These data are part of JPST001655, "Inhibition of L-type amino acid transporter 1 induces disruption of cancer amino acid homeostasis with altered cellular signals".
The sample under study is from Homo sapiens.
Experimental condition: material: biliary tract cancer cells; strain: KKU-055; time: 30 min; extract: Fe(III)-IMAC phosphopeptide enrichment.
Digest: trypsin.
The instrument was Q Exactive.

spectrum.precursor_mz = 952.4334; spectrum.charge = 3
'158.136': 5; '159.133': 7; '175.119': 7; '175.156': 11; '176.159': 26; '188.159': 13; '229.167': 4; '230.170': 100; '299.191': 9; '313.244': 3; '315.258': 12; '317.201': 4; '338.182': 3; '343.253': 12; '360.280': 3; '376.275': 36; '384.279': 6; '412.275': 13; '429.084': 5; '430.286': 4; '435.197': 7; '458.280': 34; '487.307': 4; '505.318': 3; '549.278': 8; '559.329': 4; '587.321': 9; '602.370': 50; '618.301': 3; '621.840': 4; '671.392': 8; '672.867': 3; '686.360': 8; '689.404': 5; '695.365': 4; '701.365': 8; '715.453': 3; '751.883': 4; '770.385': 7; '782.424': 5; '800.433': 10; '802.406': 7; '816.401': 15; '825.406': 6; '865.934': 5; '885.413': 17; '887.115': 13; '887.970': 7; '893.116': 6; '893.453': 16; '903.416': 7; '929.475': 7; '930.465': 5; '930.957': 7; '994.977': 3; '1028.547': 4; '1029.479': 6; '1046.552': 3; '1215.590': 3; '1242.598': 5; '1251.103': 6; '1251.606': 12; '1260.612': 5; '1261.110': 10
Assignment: (+229.16)-IDENS(+79.97)DK(+229.16)EMEVEES(+79.97)PEK(+229.16)
Estimated confidence: 99%
Mods: a TMT 6/10/11-plex tag on the N-terminus, phosphorylation on S5, a TMT 6/10/11-plex tag on K7, phosphorylation on S14 and a TMT 6/10/11-plex tag on K17 | Molecular formula: C105[13C]12H192N23[15N]3O49P2S | Mass error: -2.0 ppm | Backbone bonds with an ion: 7 of 16 | From protein: Formin-binding protein 4 (FNBP4, Q8N3X1) | Protein positions: 495-511 | Precursor neutral mass: 2854.278 Da | Order not fixed by the main ion series: S5-S14
Peaks accounted for:
y1 376.275
y2 505.318
y3 602.370
b1 343.253
b2 458.280
b3 587.321
b4 701.365
y2-18 487.307
y4-98 671.392
y5-98 800.433
y6-98 929.475
y7-98 1028.547
y11-98^2+ 887.970
b5-98 770.385
b6-98 885.413
b7-98^2+ 621.840
b8-98^2+ 686.360
b9-98^2+ 751.883
b10-98^2+ 816.401
b11-98^2+ 865.934
b13-98^2+ 994.977
a1 315.258
a2 430.286
a3 559.329
cleaved tag 230.170